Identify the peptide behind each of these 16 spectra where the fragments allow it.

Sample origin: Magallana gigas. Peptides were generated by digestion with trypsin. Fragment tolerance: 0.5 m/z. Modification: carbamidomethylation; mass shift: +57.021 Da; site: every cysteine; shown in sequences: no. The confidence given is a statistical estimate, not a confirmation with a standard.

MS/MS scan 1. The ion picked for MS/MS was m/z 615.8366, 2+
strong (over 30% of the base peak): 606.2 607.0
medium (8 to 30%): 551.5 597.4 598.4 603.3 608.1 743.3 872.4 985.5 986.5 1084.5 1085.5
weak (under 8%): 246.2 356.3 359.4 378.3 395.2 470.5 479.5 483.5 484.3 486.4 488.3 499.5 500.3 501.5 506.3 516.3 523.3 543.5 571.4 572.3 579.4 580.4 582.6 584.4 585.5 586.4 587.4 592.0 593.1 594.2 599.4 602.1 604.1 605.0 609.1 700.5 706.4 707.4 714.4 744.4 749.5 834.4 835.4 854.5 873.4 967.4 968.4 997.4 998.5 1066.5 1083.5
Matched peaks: 246.2 = y2, 359.4 = y3, 488.3 = y4, 551.5 = y9^2+, 597.4 = b5-17, 607.0 = precursor-18^2+, 743.3 = b6, 744.4 = b6 isotope, 854.5 = b7-18, 872.4 = b7, 873.4 = b7 isotope, 967.4 = b8-18, 985.5 = b8, 986.5 = b8 isotope, 1066.5 = b9-18, 1084.5 = b9, 1085.5 = b9 isotope
Top candidate: EISRQEEIVK - 0.95

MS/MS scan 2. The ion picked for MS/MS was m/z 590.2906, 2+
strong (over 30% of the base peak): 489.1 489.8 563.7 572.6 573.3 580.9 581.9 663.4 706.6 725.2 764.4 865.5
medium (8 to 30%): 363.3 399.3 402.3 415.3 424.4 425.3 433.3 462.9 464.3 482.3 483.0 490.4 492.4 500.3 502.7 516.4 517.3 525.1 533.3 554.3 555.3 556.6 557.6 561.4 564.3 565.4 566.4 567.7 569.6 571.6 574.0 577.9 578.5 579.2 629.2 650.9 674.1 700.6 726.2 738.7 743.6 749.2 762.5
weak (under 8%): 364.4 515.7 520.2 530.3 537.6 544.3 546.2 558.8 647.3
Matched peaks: nothing assigned
Top candidate: unknown

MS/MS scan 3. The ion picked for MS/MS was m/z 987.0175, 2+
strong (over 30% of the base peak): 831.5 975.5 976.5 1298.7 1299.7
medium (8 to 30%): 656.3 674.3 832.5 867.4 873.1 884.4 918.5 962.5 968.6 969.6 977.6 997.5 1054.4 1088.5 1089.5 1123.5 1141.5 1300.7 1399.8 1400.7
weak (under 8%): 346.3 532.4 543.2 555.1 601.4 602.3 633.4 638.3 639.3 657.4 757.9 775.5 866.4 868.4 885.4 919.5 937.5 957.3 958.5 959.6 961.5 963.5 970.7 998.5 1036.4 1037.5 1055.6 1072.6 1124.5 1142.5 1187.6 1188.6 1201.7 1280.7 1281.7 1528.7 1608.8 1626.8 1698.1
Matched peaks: 346.3 = y3, 532.4 = y5, 555.1 = b5-18, 601.4 = y12^2+, 633.4 = y6, 656.3 = b6-18, 674.3 = b6, 831.5 = y8, 832.5 = y8 isotope, 866.4 = b8-18, 867.4 = b8-17, 868.4 = b8-17 isotope, 873.1 = y17^2+, 884.4 = b8, 885.4 = b8 isotope, 918.5 = y9, 919.5 = y9 isotope, 975.5 = y10, 976.5 = y10 isotope, 997.5 = b9, 998.5 = b9 isotope, 1054.4 = b10, 1055.6 = b10 isotope, 1088.5 = y11, 1089.5 = y11 isotope, 1123.5 = b11-18, 1141.5 = b11, 1142.5 = b11 isotope, 1201.7 = y12, 1280.7 = y13-18, 1298.7 = y13, 1299.7 = y13 isotope, 1399.8 = y14, 1400.7 = y14 isotope, 1528.7 = y15, 1608.8 = b16-18, 1626.8 = b16
Top candidate: INSEETPLLGSPTTSVAQK at M+1 - 0.90

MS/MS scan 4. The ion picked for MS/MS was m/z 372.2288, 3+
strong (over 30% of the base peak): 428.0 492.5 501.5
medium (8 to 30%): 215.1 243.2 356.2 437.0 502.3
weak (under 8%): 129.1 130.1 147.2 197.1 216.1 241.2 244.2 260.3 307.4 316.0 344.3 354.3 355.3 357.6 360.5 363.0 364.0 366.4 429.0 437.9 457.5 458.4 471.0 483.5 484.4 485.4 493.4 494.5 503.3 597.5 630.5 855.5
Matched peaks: 129.1 = y1-18, 147.2 = y1, 215.1 = a2, 354.3 = b3-18, 355.3 = y3-18, 356.2 = y3-17, 366.4 = precursor-18^3+, 428.0 = b7^2+ or y7-18^2+, 437.0 = y7^2+, 484.4 = y4-18, 492.5 = y8-18^2+, 501.5 = y8^2+, 630.5 = y5
Top candidate: IEELKELLK - 0.80 / IEKLEELLK - 0.05

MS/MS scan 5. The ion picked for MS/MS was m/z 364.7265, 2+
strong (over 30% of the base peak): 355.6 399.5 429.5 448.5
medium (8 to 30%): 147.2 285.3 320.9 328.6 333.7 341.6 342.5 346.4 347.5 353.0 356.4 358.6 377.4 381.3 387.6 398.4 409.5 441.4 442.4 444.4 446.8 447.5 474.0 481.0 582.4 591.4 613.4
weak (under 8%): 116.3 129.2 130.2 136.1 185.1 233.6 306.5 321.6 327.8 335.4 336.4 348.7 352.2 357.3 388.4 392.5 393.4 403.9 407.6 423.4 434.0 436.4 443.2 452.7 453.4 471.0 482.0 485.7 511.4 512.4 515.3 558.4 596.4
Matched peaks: nothing assigned
Top candidate: no confident match

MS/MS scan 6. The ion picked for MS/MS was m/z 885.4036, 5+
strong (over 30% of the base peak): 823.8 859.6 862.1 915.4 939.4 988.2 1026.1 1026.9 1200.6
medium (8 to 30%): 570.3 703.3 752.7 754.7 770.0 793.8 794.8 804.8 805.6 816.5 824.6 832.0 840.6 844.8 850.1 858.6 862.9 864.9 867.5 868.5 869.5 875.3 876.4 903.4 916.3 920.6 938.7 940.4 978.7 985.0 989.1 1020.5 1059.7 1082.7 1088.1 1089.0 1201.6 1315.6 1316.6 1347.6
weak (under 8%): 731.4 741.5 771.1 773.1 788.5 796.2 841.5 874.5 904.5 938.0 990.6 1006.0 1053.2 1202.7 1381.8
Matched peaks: nothing assigned
Top candidate: unknown

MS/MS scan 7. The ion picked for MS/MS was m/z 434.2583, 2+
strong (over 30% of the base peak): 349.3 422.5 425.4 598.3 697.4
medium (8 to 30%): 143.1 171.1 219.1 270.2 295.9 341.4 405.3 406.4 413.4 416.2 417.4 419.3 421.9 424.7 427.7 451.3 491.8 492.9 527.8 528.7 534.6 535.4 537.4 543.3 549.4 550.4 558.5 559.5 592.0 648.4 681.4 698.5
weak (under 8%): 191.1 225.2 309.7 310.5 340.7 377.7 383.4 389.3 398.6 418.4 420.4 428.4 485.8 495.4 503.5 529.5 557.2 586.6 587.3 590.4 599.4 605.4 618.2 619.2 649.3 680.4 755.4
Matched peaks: 143.1 = a2, 171.1 = b2, 270.2 = b3, 349.3 = y5^2+, 389.3 = a4, 425.4 = precursor-18^2+, 451.3 = y3, 598.3 = y4, 599.4 = y4 isotope, 680.4 = y5-17, 697.4 = y5, 698.5 = y5 isotope
Top candidate: AVVFYLR - 0.60

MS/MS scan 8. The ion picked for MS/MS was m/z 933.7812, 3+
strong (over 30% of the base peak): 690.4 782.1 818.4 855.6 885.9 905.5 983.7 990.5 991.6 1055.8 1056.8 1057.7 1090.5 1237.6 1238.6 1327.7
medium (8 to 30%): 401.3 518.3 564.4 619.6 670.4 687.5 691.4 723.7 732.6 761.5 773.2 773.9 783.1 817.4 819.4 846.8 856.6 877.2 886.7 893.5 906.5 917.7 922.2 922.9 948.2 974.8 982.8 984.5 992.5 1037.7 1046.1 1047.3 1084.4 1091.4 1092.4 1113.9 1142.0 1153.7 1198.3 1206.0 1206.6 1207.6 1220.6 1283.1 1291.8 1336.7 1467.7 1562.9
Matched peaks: nothing assigned
Top candidate: unassigned

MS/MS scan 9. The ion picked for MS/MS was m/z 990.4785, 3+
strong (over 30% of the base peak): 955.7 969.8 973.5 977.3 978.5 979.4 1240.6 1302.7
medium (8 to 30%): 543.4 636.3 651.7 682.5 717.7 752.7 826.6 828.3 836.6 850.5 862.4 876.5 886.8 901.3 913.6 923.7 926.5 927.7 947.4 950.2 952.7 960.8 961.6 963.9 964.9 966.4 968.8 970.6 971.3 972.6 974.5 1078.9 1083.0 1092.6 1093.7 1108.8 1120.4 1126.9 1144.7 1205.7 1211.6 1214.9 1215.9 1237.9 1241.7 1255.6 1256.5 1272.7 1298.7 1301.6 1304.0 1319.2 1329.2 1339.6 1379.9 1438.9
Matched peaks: nothing assigned
Top candidate: no confident match

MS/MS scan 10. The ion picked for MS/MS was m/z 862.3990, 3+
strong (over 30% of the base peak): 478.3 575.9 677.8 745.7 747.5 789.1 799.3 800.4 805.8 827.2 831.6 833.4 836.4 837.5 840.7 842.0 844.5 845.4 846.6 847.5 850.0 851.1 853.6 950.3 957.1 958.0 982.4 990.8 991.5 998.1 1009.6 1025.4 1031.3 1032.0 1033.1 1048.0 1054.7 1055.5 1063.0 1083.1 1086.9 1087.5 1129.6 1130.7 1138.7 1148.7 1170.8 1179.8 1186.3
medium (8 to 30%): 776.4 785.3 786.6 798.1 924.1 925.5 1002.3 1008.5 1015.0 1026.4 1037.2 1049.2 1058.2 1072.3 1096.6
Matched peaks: nothing assigned
Top candidate: no confident match

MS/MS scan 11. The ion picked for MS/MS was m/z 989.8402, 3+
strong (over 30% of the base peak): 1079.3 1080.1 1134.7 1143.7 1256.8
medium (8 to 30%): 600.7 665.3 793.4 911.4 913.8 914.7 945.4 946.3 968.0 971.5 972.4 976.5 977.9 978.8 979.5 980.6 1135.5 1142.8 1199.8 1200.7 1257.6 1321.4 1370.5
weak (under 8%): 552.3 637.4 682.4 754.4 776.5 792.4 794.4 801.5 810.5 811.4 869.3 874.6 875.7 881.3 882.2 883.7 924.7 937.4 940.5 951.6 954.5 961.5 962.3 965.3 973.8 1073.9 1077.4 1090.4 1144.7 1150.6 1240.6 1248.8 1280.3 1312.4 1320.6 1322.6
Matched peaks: nothing assigned
Top candidate: unidentified

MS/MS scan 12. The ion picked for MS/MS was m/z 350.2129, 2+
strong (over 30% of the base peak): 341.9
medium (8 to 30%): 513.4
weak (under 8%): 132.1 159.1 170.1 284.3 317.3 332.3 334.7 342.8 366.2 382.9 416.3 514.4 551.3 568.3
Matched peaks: nothing assigned
Top candidate: not identified

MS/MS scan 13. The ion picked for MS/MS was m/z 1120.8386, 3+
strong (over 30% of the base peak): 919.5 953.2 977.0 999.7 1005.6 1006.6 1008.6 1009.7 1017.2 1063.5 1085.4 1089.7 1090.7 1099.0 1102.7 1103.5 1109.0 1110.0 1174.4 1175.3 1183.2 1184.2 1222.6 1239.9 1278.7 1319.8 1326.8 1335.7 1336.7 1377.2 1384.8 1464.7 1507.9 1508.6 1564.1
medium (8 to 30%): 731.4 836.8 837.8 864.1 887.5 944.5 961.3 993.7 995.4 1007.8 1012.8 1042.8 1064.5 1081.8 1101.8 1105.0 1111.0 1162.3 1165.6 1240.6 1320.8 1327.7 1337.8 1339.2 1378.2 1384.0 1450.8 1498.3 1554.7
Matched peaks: nothing assigned
Top candidate: unidentified

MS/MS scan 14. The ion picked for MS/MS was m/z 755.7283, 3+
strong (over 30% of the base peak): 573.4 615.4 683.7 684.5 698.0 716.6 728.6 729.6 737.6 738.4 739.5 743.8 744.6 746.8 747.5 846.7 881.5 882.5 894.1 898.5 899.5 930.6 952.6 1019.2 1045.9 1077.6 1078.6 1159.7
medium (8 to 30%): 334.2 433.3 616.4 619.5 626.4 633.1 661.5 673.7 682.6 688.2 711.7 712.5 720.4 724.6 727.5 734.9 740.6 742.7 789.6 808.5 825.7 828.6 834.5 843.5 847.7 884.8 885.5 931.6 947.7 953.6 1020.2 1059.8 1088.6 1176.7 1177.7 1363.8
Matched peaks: nothing assigned
Top candidate: not identified

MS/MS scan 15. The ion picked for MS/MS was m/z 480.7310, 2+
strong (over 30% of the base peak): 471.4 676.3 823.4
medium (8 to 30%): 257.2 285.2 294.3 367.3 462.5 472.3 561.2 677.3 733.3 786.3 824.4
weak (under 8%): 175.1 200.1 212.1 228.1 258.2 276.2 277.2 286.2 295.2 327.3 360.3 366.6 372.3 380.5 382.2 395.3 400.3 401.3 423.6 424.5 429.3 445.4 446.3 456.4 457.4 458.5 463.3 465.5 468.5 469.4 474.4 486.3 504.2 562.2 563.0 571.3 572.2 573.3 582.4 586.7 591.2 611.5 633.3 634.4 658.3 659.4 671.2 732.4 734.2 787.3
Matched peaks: nothing assigned
Top candidate: no peptide assigned

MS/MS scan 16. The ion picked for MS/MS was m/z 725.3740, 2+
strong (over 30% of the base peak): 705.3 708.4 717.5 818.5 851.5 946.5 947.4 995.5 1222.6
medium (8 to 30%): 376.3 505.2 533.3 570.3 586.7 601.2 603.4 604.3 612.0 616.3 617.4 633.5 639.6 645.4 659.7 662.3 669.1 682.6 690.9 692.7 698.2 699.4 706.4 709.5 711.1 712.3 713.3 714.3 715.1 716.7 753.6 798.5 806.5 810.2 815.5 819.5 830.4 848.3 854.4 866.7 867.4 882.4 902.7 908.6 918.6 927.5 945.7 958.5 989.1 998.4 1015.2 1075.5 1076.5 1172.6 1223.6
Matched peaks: 376.3 = y3, 505.2 = y4, 604.3 = y9^2+, 947.4 = y7
Top candidate: ELMEKKWETQK - 0.90